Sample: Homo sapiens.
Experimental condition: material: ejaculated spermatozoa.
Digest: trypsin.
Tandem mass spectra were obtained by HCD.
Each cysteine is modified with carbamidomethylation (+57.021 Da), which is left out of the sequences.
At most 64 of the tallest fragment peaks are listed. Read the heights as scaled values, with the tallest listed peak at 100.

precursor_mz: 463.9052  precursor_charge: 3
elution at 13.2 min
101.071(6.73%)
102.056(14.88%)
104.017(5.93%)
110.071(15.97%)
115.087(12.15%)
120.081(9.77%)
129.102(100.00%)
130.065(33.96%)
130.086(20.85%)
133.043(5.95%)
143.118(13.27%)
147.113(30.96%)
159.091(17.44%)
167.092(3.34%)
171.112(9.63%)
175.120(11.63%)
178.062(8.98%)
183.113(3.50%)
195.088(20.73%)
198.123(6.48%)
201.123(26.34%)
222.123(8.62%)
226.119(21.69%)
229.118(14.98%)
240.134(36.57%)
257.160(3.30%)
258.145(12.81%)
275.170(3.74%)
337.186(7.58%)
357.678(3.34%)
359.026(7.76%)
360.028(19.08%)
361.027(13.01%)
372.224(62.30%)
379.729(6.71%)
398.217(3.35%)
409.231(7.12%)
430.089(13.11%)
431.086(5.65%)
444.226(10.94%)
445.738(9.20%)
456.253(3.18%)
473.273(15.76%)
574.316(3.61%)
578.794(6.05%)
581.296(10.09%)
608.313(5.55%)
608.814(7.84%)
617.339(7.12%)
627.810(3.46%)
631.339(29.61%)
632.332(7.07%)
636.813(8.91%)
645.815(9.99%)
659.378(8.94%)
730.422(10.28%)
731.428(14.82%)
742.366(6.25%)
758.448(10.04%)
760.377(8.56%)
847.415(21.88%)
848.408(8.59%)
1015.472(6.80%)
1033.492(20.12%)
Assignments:
147.113	y1+
275.170	y2+
372.224	y3+
473.273	y4+
574.316	y5+
631.339	y6+
760.377	y7+
847.415	y8+
1033.492	y9+
581.296	y10++
645.815	y11++
229.118	b2+
129.102	y1-H2O+
130.086	y1-NH3+
257.160	y2-H2O+
258.145	y2-NH3+
456.253	y4-NH3+
742.366	y7-H2O+
1015.472	y9-H2O+
636.813	y11-H2O++
201.123	a2+
444.226	int EKW
101.071	imm(Q)
102.056	imm(E)
159.091	imm(W)
Shortlist:
1. VEKWSEGTTPQK (confident, 99%)
Modified residues: none
Theoretical neutral mass: 1388.6936 Da
Precursor error: +0.1 ppm
Explained intensity: 53%
From protein: Calcium-binding tyrosine phosphorylation-regulated protein (CABYR, O75952)
Residues: 67-78
Taxon: Homo sapiens
Neutral mass: 1388.694 Da